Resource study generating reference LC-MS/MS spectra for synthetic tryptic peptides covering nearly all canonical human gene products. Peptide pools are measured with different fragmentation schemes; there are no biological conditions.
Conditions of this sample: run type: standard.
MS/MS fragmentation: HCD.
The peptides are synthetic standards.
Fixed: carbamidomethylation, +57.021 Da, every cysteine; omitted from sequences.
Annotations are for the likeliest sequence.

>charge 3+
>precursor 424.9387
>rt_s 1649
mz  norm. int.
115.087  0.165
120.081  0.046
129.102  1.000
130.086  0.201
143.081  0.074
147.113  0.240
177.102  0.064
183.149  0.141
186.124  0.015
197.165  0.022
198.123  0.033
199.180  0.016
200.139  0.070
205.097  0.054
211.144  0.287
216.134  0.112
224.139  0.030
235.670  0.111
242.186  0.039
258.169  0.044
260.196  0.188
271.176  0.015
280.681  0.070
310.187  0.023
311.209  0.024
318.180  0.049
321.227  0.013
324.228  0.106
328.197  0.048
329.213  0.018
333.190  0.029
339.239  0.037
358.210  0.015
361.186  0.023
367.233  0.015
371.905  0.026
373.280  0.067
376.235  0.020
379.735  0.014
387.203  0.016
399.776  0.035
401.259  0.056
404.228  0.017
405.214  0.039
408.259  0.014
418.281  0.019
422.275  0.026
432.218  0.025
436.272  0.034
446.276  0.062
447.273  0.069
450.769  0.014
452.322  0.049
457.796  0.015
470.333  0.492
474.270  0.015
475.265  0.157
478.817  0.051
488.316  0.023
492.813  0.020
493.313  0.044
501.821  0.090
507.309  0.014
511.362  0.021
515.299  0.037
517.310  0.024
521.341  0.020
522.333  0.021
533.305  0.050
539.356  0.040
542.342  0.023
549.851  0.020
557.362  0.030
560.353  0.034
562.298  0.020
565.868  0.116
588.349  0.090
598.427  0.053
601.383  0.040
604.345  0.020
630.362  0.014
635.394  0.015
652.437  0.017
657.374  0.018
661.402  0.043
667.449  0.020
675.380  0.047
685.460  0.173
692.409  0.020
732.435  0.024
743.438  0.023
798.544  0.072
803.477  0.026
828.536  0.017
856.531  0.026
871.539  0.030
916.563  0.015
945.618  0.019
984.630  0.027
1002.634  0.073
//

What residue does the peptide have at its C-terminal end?
Lysine [K].

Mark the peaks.
147.11 -> y1, 260.20 -> y2, 373.28 -> y3, 470.33 -> y4, 235.67 -> y4++, 598.43 -> y5, 685.46 -> y6, 798.54 -> y7, 399.78 -> y7++, 945.62 -> y8, 1002.63 -> y9, 501.82 -> y9++, 565.87 -> y10++, 601.38 -> y11++, 401.26 -> y11+++, 143.08 -> b2, 271.18 -> b3, 328.20 -> b4, 475.27 -> b5, 588.35 -> b6, 675.38 -> b7, 803.48 -> b8, 450.77 -> b9++, 507.31 -> b10++, 129.10 -> y1-H2O, 130.09 -> y1-NH3, 242.19 -> y2-H2O, 452.32 -> y4-H2O, 667.45 -> y6-H2O, 984.63 -> y9-H2O, 492.81 -> y9-H2O++, 310.19 -> b4-H2O, 657.37 -> b7-H2O, 115.09 -> a2, 447.27 -> a5, 560.35 -> a6, 177.10 -> int. GF-CO, 183.15 -> int. PL-CO, 186.12 -> int. KG, 198.12 -> int. SK-H2O, 200.14 -> int. AK, 205.10 -> int. GF, 211.14 -> int. PL, 216.13 -> int. SK, 318.18 -> int. GFL, 324.23 -> int. PLI, 333.19 -> int. KGF, 339.24 -> int. KPL, 404.23 -> int. AKGF, 405.21 -> int. GFLS, 446.28 -> int. KGFL, 120.08 -> imm F

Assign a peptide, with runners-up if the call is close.
1) AAKGFLSKPLIK: high, 99%